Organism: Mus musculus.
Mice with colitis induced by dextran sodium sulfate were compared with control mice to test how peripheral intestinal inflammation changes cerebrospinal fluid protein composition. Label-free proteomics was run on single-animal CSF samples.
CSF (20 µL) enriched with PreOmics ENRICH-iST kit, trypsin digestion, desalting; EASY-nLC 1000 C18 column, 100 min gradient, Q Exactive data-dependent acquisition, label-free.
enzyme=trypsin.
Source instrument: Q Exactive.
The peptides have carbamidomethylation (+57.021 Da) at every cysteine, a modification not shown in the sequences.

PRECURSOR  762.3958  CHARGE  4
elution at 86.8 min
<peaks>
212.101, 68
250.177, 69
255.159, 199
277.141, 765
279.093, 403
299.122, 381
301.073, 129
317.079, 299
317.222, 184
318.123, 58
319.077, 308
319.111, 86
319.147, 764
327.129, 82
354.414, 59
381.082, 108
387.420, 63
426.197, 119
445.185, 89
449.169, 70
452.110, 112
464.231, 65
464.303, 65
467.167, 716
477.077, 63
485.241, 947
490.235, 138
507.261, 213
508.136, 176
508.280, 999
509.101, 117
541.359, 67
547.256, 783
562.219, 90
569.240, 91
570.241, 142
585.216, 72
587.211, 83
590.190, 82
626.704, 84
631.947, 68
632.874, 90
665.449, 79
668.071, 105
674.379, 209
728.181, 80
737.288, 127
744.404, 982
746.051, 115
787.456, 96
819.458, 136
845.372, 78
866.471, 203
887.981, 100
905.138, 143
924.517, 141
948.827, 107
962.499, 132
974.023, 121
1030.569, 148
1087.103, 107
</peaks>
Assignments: b4 (449.169), y6 (674.379), y7 (787.456), y15^2 (819.458), y16^2 (887.981), y25^3 (905.138), y8 (924.517), y26^3 (948.827), y18^2 (974.023), y19^2 (1030.569), y20^2 (1087.103)
Putative peptide: TTMDPNDVILATHASVDN(+0.98)LLHLSGLLER 55%
Neutral mass: 3045.554 Da